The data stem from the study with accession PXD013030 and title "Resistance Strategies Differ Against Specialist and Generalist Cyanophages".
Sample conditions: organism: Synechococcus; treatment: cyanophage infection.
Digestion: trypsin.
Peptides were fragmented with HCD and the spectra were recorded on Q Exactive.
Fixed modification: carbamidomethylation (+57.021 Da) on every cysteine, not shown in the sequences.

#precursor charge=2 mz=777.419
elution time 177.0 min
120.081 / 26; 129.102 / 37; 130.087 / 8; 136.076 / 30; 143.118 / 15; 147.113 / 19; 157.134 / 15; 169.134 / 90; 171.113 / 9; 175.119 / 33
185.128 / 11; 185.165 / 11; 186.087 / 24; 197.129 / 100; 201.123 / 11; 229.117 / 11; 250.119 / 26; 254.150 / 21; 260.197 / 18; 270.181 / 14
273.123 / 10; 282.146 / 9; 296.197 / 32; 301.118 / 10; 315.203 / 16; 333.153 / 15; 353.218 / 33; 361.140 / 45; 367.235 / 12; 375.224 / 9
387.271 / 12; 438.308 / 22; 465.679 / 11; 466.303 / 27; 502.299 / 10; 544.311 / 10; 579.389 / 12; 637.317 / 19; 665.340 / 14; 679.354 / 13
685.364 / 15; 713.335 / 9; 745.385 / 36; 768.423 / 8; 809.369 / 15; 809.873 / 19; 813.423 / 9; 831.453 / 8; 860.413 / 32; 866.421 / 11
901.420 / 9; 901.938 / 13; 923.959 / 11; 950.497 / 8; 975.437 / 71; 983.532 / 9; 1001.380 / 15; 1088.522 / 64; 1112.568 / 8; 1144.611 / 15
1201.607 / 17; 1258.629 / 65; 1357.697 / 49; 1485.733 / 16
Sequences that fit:
1. PVVGLLDDGADDVLR [90%]
Molecular formula: C67H112N18O24; Explained intensity: 55%; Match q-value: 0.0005; Peptide ends: one end was not made by the enzyme; Order not shown by the fragments: P1-V2, G9-D11, V13-L14
Peaks accounted for:
120.081 / 26 [unknown]; 129.102 / 37 [unknown]; 130.087 / 8 [unknown]; 136.076 / 30 [unknown]; 143.118 / 15 [internal GL-CO]; 147.113 / 19 [unknown]; 157.134 / 15 [unknown]; 169.134 / 90 [a2+]; 171.113 / 9 [internal GL]; 175.119 / 33 [y1+]
185.128 / 11 [unknown]; 185.165 / 11 [unknown]; 186.087 / 24 [unknown]; 197.129 / 100 [b2+]; 201.123 / 11 [internal LD-CO]; 229.117 / 11 [internal LD]; 250.119 / 26 [unknown]; 254.150 / 21 [unknown]; 260.197 / 18 [unknown]; 270.181 / 14 [internal VGL]
273.123 / 10 [unknown]; 282.146 / 9 [unknown]; 296.197 / 32 [b3+]; 301.118 / 10 [unknown]; 315.203 / 16 [unknown]; 333.153 / 15 [unknown]; 353.218 / 33 [b4+]; 361.140 / 45 [unknown]; 367.235 / 12 [unknown]; 375.224 / 9 [unknown]
387.271 / 12 [y3+]; 438.308 / 22 [a5+]; 465.679 / 11 [unknown]; 466.303 / 27 [b5+]; 502.299 / 10 [y4+]; 544.311 / 10 [unknown]; 579.389 / 12 [b6+]; 637.317 / 19 [unknown]; 665.340 / 14 [unknown]; 679.354 / 13 [y13++]
685.364 / 15 [unknown]; 713.335 / 9 [unknown]; 745.385 / 36 [y7+]; 768.423 / 8 [unknown]; 809.369 / 15 [unknown]; 809.873 / 19 [unknown]; 813.423 / 9 [unknown]; 831.453 / 8 [unknown]; 860.413 / 32 [y8+]; 866.421 / 11 [unknown]
901.420 / 9 [unknown]; 901.938 / 13 [unknown]; 923.959 / 11 [unknown]; 950.497 / 8 [unknown]; 975.437 / 71 [y9+]; 983.532 / 9 [unknown]; 1001.380 / 15 [unknown]; 1088.522 / 64 [y10+]; 1112.568 / 8 [unknown]; 1144.611 / 15 [unknown]
1201.607 / 17 [y11+]; 1258.629 / 65 [y12+]; 1357.697 / 49 [y13+]; 1485.733 / 16 [unknown]